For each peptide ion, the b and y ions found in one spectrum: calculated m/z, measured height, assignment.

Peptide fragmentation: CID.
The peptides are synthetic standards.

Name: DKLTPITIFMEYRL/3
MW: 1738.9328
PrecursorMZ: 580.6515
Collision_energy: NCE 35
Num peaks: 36
179.110 1 b_3 2+
226.137 7 y_3 2+
244.129 13 b_2
278.160 5 b_5 2+
288.203 25 y_2
290.658 6 y_4 2+
334.703 6 b_6 2+
356.178 38 y_5 2+
357.213 11 b_3
429.713 2 y_6 2+
441.768 94 b_8 2+
451.266 177 y_3
458.261 76 b_4
486.255 42 y_7 2+
515.303 193 b_9 2+
536.778 24 y_8 2+
555.314 23 b_5
580.823 1 b_10 2+
593.320 2 y_9 2+
641.847 61 y_10 2+
645.344 72 b_11 2+
668.398 34 b_6
692.371 9 y_11 2+
711.349 186 y_5
748.913 20 y_12 2+
769.445 61 b_7
804.926 999 b_13 2+
858.418 111 y_6
882.529 113 b_8
971.502 7 y_7
1029.598 48 b_9
1072.550 3 y_8
1160.638 2 b_10
1185.634 1 y_9
1282.686 1 y_10
1289.681 1 b_11

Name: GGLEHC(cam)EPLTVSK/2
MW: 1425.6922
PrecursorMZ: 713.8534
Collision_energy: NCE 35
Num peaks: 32
228.134 29 b_3
234.145 238 y_2
327.637 11 b_6 2+
333.213 134 y_3
357.177 33 b_4
387.224 7 y_7 2+
392.158 10 b_7 2+
434.261 190 y_4
440.685 19 b_8 2+
467.239 42 y_8 2+
494.236 348 b_5
497.227 25 b_9 2+
535.769 999 y_9 2+
547.750 113 b_10 2+
597.285 53 b_11 2+
600.290 163 y_10 2+
640.801 97 b_12 2+
644.398 706 y_6
654.266 298 b_6
656.832 217 y_11 2+
685.343 105 y_12 2+
773.440 288 y_7
783.309 680 b_7
880.362 28 b_8
933.471 956 y_8
993.446 334 b_9
1070.530 451 y_9
1094.494 277 b_10
1193.562 581 b_11
1199.573 56 y_10
1280.594 186 b_12
1312.657 1 y_11

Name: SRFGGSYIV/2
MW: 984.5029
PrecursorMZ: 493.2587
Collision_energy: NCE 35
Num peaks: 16
231.170 37 y_2
244.140 10 b_2
253.130 2 b_5 2+
378.177 61 b_7 2+
391.209 21 b_3
394.234 16 y_3
434.719 999 b_8 2+
448.230 25 b_4
481.266 6 y_4
505.252 5 b_5
538.287 2 y_5
592.284 17 b_6
595.309 6 y_6
742.377 15 y_7
755.347 195 b_7
868.431 203 b_8

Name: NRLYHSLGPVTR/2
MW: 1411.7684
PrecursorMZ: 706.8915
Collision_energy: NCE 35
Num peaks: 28
271.151 100 b_2
276.167 82 y_2
365.216 46 y_7 2+
375.235 43 y_3
384.235 36 b_3
386.198 393 b_6 2+
433.746 96 y_8 2+
471.251 268 b_8 2+
472.288 167 y_4
515.277 59 y_9 2+
519.778 102 b_9 2+
529.309 292 y_5
547.299 146 b_4
569.312 112 b_10 2+
642.393 999 y_6
649.870 155 y_11 2+
684.358 915 b_5
729.425 338 y_7
771.390 114 b_6
866.484 324 y_8
884.474 175 b_7
941.495 157 b_8
1029.548 272 y_9
1038.548 18 b_9
1137.616 76 b_10
1142.632 349 y_10
1238.664 274 b_11
1298.733 4 y_11

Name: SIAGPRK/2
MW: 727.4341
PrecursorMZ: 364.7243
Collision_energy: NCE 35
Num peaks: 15
147.113 8 y_1
201.123 255 b_2
229.148 7 y_4 2+
264.666 355 y_5 2+
272.160 55 b_3
291.672 2 b_6 2+
303.214 2 y_2
321.208 37 y_6 2+
329.182 16 b_4
400.267 84 y_3
426.235 1 b_5
457.288 233 y_4
528.325 999 y_5
582.336 22 b_6
641.409 2 y_6